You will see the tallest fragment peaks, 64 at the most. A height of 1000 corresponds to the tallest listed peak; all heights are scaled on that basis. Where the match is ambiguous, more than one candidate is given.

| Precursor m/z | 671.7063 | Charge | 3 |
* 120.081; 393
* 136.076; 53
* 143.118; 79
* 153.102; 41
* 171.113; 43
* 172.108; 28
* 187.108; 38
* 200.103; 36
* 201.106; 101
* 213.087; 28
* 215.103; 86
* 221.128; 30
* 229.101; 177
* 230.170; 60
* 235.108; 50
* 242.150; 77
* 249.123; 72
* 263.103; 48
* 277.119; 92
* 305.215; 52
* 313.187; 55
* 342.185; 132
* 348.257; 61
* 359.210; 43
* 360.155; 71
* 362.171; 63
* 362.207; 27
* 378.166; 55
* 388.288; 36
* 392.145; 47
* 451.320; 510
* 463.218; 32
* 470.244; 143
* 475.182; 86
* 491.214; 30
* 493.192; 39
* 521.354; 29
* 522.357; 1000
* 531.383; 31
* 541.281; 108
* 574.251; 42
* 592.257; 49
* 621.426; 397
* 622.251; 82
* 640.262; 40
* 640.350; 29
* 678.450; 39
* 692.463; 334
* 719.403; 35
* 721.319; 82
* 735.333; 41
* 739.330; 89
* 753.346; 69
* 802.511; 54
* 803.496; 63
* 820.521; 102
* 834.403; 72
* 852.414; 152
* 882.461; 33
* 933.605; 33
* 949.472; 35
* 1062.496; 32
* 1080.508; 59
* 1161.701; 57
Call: VDFETFLPMLQAVAK[+304.2071] (confident)
Mods: a TMTpro tag on K15 | Chemical formula: C88[13C]7H150N18[15N]2O25S | Theoretical neutral mass: 2012.0977 Da | Precursor error: -0.3 ppm | Share of listed intensity explained: 86% | Backbone bonds with an ion: 13 of 14 | Protein: Myosin light chain 6B like 1 (Myl6bl1, D3ZHA7) | Residues: 121-135 | Order taken from the database: V1-D2
Ions assigned: y2 (522.36) | y1 (451.32) | y3 (621.43) | immonium F (120.08) | y4 (692.46) | int PM (229.10) | b7 (852.41) | int PMLQ (470.24) | int LPM (342.19) | int PMLQA (541.28) | y5 (820.52) | int PM-CO (201.11) | int FE (277.12) | b6 (739.33) | b2 (215.10) | b6-H2O (721.32) | int AV-CO (143.12) | int LQ (242.15) | b7-H2O (834.40) | int TF (249.12) | int FET-H2O (360.16) | y5-NH3 (803.50) | b3 (362.17) | b9 (1080.51) | y8 (1161.70) | int FET (378.17) | int LQA (313.19) | tag ion (305.22) | int DF-CO (235.11) | b5 (592.26) | int DF (263.10) | int DFE (392.15) | int AV (171.11) | b5-H2O (574.25) | int DFET (493.19) | a2 (187.11) | int QA (200.10) | b8 (949.47) | y6 (933.61) | a4 (463.22) | b9-H2O (1062.50) | int TF-CO (221.13) | b4 (491.21) | int PMLQAV (640.35) | int QA-CO (172.11) | int TFL (362.21)

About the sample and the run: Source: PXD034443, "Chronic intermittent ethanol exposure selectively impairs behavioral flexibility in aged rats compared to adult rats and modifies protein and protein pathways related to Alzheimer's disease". The sample material stems from Rattus norvegicus. Sample details: material: hippocampus; time: young adult (8 weeks old at start); tmt mix: ethanol gavage and water gavage rats; fraction: 12. The digest was prepared with trypsin. The instrument used was Q Exactive HF.